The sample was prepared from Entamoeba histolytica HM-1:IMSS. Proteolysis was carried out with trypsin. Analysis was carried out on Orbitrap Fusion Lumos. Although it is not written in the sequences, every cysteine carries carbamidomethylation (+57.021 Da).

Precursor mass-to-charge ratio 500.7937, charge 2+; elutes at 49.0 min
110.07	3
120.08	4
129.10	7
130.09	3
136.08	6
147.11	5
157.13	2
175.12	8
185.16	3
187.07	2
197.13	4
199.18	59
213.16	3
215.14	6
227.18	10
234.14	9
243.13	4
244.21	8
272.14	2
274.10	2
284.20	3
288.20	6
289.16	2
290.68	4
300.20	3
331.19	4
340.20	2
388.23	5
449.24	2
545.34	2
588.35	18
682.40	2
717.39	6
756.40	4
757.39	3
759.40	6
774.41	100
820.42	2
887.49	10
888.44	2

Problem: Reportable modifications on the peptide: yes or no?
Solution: The answer is no.

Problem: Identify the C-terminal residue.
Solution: R (arginine).

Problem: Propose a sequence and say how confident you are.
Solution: LIGESIVNR [0.99]

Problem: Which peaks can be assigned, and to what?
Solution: y(7) = 774.41, a(2) = 199.18, y(5) = 588.35, b(2) = 227.18, y(8) = 887.49, y(1) = 175.12, y(6) = 717.39, y(3) = 388.23, y(7)-H2O = 756.40, y(7)-NH3 = 757.39, int. IV-CO = 185.16, int. IV = 213.16, b(3) = 284.20, y(2)-NH3 = 272.14, y(2) = 289.16, int. GES = 274.10, int. GE = 187.07

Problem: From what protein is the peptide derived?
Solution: Calponin-homology (CH) domain-containing protein (EHI_156420, C4M4E1), residues 121 to 129.

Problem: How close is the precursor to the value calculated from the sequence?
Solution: Theoretical m/z = 500.7929, thus error = +1.6 ppm.

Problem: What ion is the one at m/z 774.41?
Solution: m/z 774.41: y(7), the last 7 residues (GESIVNR), charge 1+.

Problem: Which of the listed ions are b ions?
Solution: b2 and b3.